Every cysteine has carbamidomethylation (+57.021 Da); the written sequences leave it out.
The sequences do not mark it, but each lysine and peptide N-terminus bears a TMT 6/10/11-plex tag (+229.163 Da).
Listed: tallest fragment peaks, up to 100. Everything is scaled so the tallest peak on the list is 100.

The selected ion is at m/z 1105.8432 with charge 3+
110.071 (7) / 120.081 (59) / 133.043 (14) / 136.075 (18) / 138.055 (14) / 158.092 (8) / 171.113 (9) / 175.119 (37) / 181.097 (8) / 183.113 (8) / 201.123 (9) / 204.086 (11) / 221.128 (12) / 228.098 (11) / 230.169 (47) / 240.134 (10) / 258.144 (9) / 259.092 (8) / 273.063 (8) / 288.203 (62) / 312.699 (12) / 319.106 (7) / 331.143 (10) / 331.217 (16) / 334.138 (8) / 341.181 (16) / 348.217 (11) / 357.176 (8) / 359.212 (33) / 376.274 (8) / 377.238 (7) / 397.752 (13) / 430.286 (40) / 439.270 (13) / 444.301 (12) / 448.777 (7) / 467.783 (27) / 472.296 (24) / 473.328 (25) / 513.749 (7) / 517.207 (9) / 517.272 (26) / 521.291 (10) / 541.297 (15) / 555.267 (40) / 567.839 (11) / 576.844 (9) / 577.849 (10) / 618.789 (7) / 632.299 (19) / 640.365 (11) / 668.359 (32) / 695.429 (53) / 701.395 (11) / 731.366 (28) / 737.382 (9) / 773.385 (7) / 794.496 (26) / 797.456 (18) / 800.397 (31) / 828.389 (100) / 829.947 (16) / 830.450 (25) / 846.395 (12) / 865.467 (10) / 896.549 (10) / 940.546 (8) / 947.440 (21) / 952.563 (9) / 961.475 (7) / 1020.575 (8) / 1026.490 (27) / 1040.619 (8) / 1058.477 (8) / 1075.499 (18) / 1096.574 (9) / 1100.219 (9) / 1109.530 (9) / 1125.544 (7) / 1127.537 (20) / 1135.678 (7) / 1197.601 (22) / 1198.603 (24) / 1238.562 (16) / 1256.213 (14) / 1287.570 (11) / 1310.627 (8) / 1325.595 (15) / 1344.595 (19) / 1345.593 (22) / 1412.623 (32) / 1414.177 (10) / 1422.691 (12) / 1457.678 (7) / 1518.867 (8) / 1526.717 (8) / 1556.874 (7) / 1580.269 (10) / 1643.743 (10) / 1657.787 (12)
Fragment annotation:
y1 175.119
y2 288.203
y4 517.272
y5 632.299
y6 731.366
y7 846.395
y8 947.440
y9 1075.499
y10 1238.562
y11 1325.595
y12 1412.623
b1 377.238
b3 521.291
b4 668.359
b5 828.389
b7 1026.490
b8 1127.537
b9 1287.570
b10 1344.595
b11 1457.678
b13 1643.743
y1-NH3 158.092
y9-NH3 1058.477
b8-H2O 1109.530
a4 640.365
a5 800.397
int. TCG 319.106
int. CGI 331.143
int. ADF 334.138
int. GIAD 357.176
int. PTTCG 517.207
immonium F 120.081
immonium C(cam) 133.043
immonium Y 136.075
cleaved tag 230.169
b10 13C 1345.593
Proposed peptide: FGSFCPTTCGIADFLSSYQTDVDNDLR
Confidence: 99%
Next best: nothing close
Modified residues: only the fixed ones
Formula: C141[13C]4H216N35[15N]O49S2
Precursor mass error: +0.4 ppm
Intensity explained: 48%
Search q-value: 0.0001
From protein: Fibrinogen gamma chain (Fgg, Q8VCM7)
Location: 40-66
Organism: Mus musculus
Order not shown by the fragments: G2-S3, P6-T7, A12-D13, F14-L15, N24-D25

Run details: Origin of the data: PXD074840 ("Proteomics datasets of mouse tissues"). The biological source of the sample is Mus musculus. The sample: strain: C57BL/6N; sex: male and female mixed in TMT set. Digested with trypsin. The instrument in this experiment was Orbitrap Exploris 240; ions were fragmented by HCD.